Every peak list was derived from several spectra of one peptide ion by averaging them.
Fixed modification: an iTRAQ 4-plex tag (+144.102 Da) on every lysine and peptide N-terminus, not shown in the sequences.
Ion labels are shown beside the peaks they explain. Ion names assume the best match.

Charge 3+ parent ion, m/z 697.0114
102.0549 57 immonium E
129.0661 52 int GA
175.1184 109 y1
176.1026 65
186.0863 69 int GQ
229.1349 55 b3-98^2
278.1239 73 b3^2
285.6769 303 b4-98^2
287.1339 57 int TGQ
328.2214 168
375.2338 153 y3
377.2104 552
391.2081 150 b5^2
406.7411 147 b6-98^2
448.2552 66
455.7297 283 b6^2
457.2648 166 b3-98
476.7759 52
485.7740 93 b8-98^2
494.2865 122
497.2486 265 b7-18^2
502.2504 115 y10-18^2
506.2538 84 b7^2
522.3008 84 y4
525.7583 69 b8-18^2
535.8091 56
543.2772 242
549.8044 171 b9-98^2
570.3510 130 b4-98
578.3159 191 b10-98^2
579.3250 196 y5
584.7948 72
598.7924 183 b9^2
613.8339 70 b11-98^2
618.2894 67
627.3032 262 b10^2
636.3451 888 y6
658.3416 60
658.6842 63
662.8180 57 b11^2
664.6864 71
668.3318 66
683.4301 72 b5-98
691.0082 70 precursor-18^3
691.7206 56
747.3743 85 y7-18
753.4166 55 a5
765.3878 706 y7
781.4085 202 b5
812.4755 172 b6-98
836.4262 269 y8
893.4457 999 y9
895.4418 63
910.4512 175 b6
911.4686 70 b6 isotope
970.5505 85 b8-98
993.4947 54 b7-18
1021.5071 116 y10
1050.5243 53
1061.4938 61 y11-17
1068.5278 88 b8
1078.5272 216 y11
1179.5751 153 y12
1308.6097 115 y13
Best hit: RSS(+79.97)LIETGQGAEGGFSLR (0.55); else RS(+79.97)SLIETGQGAEGGFSLR (0.40)
The peaks do not settle the modification site.
Protein match: Regulator of G-protein signaling 3 (Rgs3, Q9DC04)
Protein's organism: Mus musculus

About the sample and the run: Organism: Mus musculus. Precursor fragmentation: HCD.